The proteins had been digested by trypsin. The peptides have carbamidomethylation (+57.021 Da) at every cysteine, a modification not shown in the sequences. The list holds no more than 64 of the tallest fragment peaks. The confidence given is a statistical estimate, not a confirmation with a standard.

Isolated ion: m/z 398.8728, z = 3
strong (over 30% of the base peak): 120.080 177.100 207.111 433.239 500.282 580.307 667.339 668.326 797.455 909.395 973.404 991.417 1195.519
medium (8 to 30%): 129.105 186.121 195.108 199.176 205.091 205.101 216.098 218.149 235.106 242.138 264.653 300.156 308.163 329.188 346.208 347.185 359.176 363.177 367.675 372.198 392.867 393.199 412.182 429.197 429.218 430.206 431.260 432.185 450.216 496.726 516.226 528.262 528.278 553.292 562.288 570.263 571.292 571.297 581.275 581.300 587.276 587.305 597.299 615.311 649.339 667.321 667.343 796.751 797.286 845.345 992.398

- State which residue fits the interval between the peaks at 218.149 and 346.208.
  The residue mass of glutamine (Q) is 128.059, which matches the gap of 128.059.

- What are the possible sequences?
  1) GKNEVSFSQAK (firm, 99%)

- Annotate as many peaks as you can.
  {"218.15": "y2", "346.21": "y3", "433.24": "y4", "580.31": "y5", "667.34": "y6", "186.12": "b2", "528.28": "b5", "615.31": "b6", "412.18": "b4-NH3", "597.30": "b6-H2O", "500.28": "a5", "392.87": "precursor-H2O+++", "393.20": "precursor-NH3+++", "120.08": "imm. F"}

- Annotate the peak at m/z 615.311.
  m/z 615.311 is due to b6, that is, the first 6 residues (GKNEVS), charge 1+.

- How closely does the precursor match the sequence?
  m/z (calc) = 398.8753; error = -6.3 ppm.